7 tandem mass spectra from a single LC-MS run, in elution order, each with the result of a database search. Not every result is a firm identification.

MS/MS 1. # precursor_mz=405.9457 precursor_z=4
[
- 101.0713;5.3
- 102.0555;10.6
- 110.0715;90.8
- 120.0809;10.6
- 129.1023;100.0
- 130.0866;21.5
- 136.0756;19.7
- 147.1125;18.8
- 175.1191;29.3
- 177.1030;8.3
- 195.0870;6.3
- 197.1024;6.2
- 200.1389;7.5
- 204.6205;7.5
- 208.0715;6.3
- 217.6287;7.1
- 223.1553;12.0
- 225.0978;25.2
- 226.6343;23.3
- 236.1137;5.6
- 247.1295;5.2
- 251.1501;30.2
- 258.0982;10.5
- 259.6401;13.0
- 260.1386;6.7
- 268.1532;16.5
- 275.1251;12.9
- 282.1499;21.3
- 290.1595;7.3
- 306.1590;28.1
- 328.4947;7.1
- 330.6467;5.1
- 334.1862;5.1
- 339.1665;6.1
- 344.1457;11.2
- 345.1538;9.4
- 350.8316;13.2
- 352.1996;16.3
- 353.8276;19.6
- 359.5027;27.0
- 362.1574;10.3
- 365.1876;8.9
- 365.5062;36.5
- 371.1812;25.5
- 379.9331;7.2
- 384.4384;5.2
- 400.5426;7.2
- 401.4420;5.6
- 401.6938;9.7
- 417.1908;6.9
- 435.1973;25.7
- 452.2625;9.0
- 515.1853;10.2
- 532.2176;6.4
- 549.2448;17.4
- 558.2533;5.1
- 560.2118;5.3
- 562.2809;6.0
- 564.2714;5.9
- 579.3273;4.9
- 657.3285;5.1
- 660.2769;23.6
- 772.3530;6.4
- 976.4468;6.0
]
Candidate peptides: {"SHHHGFDADRDAKK": "uncertain"}
Neutral mass: 1619.754 Da
Assignments: 147.11 = y1 | 225.10 = b2 | 362.16 = b3 | 129.10 = y1-18 | 130.09 = y1-17 | 344.15 = b3-18 | 197.10 = a2 | 401.44 = prec-18(4+) | 401.69 = prec-17(4+) | 110.07 = immonium H | 120.08 = immonium F

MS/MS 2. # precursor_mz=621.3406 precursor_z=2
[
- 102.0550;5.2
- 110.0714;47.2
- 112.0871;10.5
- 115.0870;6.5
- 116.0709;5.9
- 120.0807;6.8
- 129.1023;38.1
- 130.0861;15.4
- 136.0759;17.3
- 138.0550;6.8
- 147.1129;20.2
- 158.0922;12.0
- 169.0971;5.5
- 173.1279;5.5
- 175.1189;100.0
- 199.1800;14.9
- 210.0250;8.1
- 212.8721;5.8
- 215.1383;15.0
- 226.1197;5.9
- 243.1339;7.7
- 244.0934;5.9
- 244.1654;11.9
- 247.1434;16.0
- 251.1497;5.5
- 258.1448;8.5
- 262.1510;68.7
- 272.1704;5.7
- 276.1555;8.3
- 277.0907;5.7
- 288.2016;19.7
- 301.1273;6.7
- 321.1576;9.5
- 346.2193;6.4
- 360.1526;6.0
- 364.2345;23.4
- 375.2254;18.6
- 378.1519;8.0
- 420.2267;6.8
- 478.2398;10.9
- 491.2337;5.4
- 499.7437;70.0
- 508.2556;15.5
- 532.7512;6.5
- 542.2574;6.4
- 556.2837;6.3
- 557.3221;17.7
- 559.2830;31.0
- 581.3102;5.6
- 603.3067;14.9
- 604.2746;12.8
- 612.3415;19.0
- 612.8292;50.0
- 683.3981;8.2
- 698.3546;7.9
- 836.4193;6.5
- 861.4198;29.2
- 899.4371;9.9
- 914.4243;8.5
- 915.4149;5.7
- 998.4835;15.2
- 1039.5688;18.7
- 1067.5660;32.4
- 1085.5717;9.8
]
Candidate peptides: {"LLHYRPSAER": "probable"}
Theoretical neutral mass: 1240.6677 Da | Explained intensity: 54% | Cleavages seen: 4 of 9 | Taxon: Mus musculus | Neutral mass: 1240.667 Da | Order taken from the database: Y4-R5, P6-E9
Assignments: 175.12 = y1 | 559.28 = y5 | 508.26 = y8(2+) | 364.23 = b3 | 683.40 = b5 | 1067.57 = b9 | 158.09 = y1-17 | 542.26 = y5-17 | 698.35 = y6-17 | 861.42 = y7-17 | 998.48 = y8-17 | 499.74 = y8-17(2+) | 556.28 = y9-17(2+) | 346.22 = b3-18 | 199.18 = a2 | 1039.57 = a9 | 612.34 = prec-18(2+) | 612.83 = prec-17(2+) | 251.15 = internal LH | 301.13 = internal HY | 102.06 = immonium E | 110.07 = immonium H | 112.09 = immonium R-17 | 136.08 = immonium Y

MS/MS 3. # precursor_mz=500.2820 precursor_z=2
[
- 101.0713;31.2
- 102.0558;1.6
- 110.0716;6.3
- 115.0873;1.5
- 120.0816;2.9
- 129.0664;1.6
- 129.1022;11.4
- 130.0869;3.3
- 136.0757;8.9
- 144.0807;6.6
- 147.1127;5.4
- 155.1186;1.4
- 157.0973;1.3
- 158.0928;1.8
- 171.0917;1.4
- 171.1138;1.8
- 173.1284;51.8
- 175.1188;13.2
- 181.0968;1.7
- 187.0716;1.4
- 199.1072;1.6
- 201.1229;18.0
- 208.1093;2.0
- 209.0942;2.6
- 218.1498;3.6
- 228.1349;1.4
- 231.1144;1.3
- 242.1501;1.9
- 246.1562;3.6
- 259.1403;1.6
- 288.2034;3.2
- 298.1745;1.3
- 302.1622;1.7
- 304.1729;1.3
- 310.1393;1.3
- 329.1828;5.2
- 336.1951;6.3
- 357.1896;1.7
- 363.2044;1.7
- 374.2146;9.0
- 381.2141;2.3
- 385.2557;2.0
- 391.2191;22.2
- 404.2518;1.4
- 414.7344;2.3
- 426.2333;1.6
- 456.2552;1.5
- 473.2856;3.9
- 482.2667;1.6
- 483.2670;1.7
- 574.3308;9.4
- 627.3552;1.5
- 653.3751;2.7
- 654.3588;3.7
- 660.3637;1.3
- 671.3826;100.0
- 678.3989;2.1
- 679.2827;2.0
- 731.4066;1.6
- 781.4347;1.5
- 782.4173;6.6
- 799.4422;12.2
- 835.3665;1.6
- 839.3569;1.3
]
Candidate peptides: {"SLQPTVQAR": "secure"}
Theoretical neutral mass: 998.5509 Da | Explained intensity: 76% | Cleavages seen: 7 of 8 | Taxon: Mus musculus | Neutral mass: 998.549 Da | Order taken from the database: S1-L2
Assignments: 175.12 = y1 | 246.16 = y2 | 374.21 = y3 | 473.29 = y4 | 574.33 = y5 | 671.38 = y6 | 336.20 = y6(2+) | 799.44 = y7 | 201.12 = b2 | 329.18 = b3 | 426.23 = b4 | 158.09 = y1-17 | 357.19 = y3-17 | 456.26 = y4-17 | 653.38 = y6-18 | 654.36 = y6-17 | 781.43 = y7-18 | 782.42 = y7-17 | 391.22 = y7-18(2+) | 173.13 = a2 | 171.11 = internal PT-28 | 181.10 = internal PT-18 | 199.11 = internal PT | 228.13 = internal VQ | 242.15 = internal LQ | 298.17 = internal PTV | 101.07 = immonium Q

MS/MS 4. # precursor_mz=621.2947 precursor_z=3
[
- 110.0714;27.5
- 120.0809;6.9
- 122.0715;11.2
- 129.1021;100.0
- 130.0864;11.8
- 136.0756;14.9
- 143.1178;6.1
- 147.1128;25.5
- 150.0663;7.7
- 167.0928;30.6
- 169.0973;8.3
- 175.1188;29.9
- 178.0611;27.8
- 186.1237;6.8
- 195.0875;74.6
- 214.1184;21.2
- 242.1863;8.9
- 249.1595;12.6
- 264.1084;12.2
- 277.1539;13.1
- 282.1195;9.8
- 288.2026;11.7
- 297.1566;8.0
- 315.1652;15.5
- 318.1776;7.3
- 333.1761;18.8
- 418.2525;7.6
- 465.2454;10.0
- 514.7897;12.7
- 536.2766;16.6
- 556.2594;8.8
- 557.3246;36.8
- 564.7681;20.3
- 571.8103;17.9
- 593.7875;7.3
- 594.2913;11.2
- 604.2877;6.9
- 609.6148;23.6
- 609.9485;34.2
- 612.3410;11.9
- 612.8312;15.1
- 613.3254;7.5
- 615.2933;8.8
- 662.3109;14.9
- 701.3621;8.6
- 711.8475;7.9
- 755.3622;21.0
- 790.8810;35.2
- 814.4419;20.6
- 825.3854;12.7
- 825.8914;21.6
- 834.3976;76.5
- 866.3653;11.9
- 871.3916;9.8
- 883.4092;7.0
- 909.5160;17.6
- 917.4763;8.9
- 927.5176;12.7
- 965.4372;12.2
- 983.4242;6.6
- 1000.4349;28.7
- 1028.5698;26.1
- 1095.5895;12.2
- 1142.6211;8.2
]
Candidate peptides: {"GHSASVHSFAFSNDSRR": "secure"}
Theoretical neutral mass: 1860.8616 Da | Explained intensity: 36% | Cleavages seen: 9 of 16 | Taxon: Mus musculus | Neutral mass: 1860.862 Da | Order taken from the database: G1-H2, S8-F11, S12-D14, S15-R16
Assignments: 175.12 = y1 | 418.25 = y3 | 593.79 = y10(2+) | 662.31 = y11(2+) | 711.85 = y12(2+) | 755.36 = y13(2+) | 790.88 = y14(2+) | 834.40 = y15(2+) | 195.09 = b2 | 282.12 = b3 | 564.77 = b11(2+) | 825.39 = y15-18(2+) | 825.89 = y15-17(2+) | 264.11 = b3-18 | 167.09 = a2 | 615.29 = prec-18(3+) | 110.07 = immonium H | 120.08 = immonium F
Likely co-fragmented peptide: VNTLIRPDGEK (2+), giving 147.11 = y1 | 214.12 = b2 | 315.17 = b3 | 333.18 = y3 | 701.36 = y6 | 814.44 = y7 | 909.52 = b8 | 1028.57 = y9 | 1142.62 = y10

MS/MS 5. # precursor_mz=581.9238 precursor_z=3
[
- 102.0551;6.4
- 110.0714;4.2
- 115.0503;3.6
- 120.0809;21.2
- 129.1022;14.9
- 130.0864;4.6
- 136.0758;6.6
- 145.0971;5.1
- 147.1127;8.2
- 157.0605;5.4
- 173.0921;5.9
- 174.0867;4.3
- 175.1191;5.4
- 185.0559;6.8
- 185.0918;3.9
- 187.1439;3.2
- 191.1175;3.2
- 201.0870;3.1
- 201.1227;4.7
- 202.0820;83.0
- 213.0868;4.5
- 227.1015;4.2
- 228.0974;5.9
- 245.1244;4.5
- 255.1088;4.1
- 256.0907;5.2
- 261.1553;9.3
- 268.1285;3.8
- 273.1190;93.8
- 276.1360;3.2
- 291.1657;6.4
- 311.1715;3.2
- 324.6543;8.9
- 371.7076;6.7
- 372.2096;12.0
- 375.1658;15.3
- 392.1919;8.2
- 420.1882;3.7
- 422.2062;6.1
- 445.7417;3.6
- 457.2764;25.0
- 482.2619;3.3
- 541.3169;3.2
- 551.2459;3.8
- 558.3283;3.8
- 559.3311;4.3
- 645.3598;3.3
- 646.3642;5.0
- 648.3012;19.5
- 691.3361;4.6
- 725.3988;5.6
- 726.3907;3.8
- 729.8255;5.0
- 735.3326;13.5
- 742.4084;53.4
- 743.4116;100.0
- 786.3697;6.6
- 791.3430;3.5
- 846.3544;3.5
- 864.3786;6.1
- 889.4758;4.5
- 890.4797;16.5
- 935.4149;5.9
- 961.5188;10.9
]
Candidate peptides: {"M(+15.99)KPDFSSAESPEMSGK": "secure"}
Theoretical neutral mass: 1742.7491 Da | Explained intensity: 18% | Cleavages seen: 9 of 15 | Taxon: Mus musculus | Neutral mass: 1742.750 Da | Order taken from the database: M1-K2, P3-S7, S14-G15
Assignments: 147.11 = y1 | 291.17 = y3 | 422.21 = y4 | 551.25 = y5 | 648.30 = y6 | 324.65 = y6(2+) | 735.33 = y7 | 864.38 = y8 | 935.41 = y9 | 276.14 = b2 | 129.10 = y1-18 | 130.09 = y1-17 | 791.34 = b7-18 | 102.06 = immonium E | 120.08 = immonium F

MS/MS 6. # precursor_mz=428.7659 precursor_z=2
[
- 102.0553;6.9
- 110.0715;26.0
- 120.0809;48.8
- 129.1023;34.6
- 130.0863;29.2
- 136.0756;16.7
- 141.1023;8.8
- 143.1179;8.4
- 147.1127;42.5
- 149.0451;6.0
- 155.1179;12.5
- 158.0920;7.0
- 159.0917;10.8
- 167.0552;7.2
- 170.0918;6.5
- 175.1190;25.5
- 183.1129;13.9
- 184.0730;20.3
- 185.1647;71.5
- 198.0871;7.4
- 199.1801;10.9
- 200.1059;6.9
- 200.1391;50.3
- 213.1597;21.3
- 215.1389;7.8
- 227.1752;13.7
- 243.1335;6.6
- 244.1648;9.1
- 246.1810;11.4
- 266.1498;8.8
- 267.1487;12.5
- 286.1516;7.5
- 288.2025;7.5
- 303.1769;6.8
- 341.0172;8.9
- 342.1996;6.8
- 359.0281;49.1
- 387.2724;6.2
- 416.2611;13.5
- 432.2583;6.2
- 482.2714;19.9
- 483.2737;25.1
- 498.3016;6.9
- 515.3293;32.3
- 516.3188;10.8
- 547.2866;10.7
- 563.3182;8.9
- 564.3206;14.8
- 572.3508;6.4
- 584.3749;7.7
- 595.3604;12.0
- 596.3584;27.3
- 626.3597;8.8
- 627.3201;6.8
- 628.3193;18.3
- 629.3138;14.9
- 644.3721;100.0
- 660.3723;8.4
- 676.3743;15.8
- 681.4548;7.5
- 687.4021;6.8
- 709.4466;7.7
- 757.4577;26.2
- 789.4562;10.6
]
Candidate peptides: {"VLEVLRQ": "secure"}
Theoretical neutral mass: 855.5178 Da | Explained intensity: 28% | Cleavages seen: 5 of 6 | Taxon: Mus musculus | Neutral mass: 855.517 Da | Order taken from the database: R6-Q7
Assignments: 303.18 = y2 | 416.26 = y3 | 515.33 = y4 | 644.37 = y5 | 757.46 = y6 | 213.16 = b2 | 342.20 = b3 | 286.15 = y2-17 | 498.30 = y4-17 | 626.36 = y5-18 | 185.16 = a2 | 102.06 = immonium E

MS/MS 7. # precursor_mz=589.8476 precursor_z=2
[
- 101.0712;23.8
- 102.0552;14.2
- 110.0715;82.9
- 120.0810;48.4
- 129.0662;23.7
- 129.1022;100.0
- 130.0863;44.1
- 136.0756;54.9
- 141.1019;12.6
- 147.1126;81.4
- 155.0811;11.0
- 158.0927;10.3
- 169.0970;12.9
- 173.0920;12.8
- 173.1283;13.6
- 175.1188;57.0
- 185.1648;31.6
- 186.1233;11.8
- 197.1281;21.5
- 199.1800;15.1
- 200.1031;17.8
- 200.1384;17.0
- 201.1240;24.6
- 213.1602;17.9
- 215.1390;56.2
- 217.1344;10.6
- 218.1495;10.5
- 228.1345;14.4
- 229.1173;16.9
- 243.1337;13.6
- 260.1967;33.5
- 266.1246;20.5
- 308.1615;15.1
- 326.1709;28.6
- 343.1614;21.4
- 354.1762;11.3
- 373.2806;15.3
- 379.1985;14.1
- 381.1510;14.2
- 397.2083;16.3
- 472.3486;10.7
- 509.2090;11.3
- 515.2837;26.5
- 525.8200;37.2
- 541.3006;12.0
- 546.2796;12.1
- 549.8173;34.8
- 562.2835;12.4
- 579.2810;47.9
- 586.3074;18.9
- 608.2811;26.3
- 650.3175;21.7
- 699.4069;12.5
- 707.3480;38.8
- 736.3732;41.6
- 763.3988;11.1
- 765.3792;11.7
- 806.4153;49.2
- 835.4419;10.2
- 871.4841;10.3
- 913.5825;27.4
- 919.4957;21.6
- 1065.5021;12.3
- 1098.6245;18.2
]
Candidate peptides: {"AGHDQVVVLLK": "secure"}
Theoretical neutral mass: 1177.6819 Da | Explained intensity: 41% | Cleavages seen: 9 of 10 | Taxon: Mus musculus | Neutral mass: 1177.681 Da | Order taken from the database: A1-G2
Assignments: 147.11 = y1 | 260.20 = y2 | 373.28 = y3 | 472.35 = y4 | 525.82 = y9(2+) | 129.07 = b2 | 266.12 = b3 | 381.15 = b4 | 509.21 = b5 | 608.28 = b6 | 707.35 = b7 | 354.18 = b7(2+) | 806.42 = b8 | 919.50 = b9 | 129.10 = y1-18 | 130.09 = y1-17 | 101.07 = a2 | 343.16 = internal DQV | 110.07 = immonium H

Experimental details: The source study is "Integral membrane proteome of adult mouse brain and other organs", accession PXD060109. organism=Mus musculus. Conditions of this sample: genotype: wild type; material: intestine; extract: integral membrane fraction (carbonate-extracted); time: adult. The proteins underwent trypsin digestion.